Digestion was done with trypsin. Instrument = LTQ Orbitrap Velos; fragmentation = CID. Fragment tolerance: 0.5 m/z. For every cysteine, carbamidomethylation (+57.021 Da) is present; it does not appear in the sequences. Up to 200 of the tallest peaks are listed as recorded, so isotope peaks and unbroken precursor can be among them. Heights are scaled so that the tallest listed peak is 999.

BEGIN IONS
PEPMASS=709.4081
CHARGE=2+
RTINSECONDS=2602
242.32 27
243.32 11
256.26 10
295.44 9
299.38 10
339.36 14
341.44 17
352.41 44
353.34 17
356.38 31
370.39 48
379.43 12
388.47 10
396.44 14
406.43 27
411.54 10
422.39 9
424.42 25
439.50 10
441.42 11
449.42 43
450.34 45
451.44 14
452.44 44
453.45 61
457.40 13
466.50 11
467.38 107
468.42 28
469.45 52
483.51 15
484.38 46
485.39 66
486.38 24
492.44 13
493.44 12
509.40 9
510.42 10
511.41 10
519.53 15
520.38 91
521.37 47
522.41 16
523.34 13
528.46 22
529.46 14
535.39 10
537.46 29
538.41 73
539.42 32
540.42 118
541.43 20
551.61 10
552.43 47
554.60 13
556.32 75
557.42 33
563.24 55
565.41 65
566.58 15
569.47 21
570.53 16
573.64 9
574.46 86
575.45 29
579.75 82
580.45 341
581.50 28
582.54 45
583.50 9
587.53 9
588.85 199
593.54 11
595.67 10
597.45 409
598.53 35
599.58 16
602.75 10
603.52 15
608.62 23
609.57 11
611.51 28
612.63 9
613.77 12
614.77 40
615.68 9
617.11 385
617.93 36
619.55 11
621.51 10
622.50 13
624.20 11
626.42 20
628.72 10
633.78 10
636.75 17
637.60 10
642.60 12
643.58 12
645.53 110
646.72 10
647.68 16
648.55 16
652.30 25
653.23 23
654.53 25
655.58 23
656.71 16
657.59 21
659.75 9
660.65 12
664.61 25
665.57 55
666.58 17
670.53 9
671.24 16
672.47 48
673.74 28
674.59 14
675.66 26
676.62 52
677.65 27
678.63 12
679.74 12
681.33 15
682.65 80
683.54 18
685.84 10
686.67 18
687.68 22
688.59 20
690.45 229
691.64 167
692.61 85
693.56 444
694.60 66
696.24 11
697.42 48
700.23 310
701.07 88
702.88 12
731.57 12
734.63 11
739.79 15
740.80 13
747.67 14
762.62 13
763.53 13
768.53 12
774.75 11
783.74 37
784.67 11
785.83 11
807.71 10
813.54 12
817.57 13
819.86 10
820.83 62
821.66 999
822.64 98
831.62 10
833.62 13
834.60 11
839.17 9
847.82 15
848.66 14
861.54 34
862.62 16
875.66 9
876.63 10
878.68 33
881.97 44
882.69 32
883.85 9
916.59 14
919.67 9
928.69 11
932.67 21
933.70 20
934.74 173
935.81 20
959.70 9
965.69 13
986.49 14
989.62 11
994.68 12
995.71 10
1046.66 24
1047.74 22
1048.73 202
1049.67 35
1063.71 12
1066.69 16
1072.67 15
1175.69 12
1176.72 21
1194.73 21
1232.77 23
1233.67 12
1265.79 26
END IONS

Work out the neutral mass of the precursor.
First m/z − 1.00728, then × 2: 1416.802 Da.

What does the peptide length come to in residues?
15 residues.

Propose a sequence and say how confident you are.
GALQNIIPASTGAAK(+6)
How sure: 0.99

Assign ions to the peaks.
242.32 b3; 370.39 b4; 453.45 y5; 467.38 b5-NH3; 468.42 b5-NH3 isotope; 484.38 b5; 540.42 y6; 541.43 y6 isotope; 569.47 a6; 580.45 b6-NH3; 581.50 b6-NH3 isotope; 588.85 y12 2+; 597.45 b6; 598.53 b6 isotope; 611.51 y7; 612.63 y7 isotope; 645.53 y13 2+; 690.45 y8-H2O; 693.56 b7-NH3; 694.60 b7-NH3 isotope; 700.23 precursor-H2O 2+; 821.66 y9; 822.64 y9 isotope; 861.54 b9-NH3; 862.62 b9-NH3 isotope; 878.68 b9; 934.74 y10; 935.81 y10 isotope; 1048.73 y11; 1194.73 b13; 1265.79 b14

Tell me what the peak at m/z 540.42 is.
The annotation at m/z 540.42 is y6, which stands for the last 6 residues (STGAAK), charge 1+.

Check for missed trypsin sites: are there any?
No site was missed.

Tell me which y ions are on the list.
y5, y6, y7, y9, y10, y11, y12 and y13.